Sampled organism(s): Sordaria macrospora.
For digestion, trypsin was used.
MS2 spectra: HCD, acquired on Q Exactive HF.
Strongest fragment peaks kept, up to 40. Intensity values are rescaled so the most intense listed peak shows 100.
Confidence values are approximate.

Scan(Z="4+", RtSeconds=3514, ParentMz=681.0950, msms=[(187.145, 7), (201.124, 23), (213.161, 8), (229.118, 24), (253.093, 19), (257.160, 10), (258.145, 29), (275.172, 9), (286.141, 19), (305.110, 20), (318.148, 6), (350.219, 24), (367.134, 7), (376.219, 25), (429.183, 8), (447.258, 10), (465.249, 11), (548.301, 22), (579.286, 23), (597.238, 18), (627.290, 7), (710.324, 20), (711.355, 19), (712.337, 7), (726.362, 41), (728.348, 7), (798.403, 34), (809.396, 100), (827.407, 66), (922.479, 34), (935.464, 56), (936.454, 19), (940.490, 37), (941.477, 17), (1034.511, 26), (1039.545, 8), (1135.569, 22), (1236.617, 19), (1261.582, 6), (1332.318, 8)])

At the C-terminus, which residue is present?
That is lysine (K).

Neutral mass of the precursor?
2720.351 Da. Working: subtract the proton mass 1.00728 from the m/z, then multiply by 4.

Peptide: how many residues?
The peptide is 24 residues long.

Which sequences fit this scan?
VIHDNFTIVEGLM(ox)TTVHSYTATQK
Probability: 0.99

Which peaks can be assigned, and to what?
275.172 (y2 +QK) | 376.219 (y3 +T) | 447.258 (y4 +A) | 548.301 (y5 +T) | 711.355 (y6 +Y) | 798.403 (y7 +S) | 935.464 (y8 +H) | 1034.511 (y9 +V) | 1135.569 (y10 +T) | 1236.617 (y11 +T) | 213.161 (b2 +VI) | 350.219 (b3 +H) | 465.249 (b4 +D) | 579.286 (b5 +N) | 726.362 (b6 +F) | 827.407 (b7 +T) | 940.490 (b8 +I) | 1039.545 (b9 +V) | 257.160 (y2-H2O) | 258.145 (y2-NH3) | 809.396 (b7-H2O) | 922.479 (b8-H2O) | 201.124 (TV internal) | 229.118 (VE internal) | 253.093 (HD internal) | 286.141 (VEG internal) | 318.148 (GLM(ox) internal) | 367.134 (HDN internal)

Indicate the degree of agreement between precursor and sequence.
The calculated m/z is 681.0943, so the error is +1.1 ppm.

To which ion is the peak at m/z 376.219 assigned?
The ion y3 accounts for m/z 376.219: the last 3 residues (TQK), charge 1+.

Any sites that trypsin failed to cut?
No site was missed.

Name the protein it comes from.
Glyceraldehyde-3-phosphate dehydrogenase (GPD, Q8WZN0), residues 162 to 185.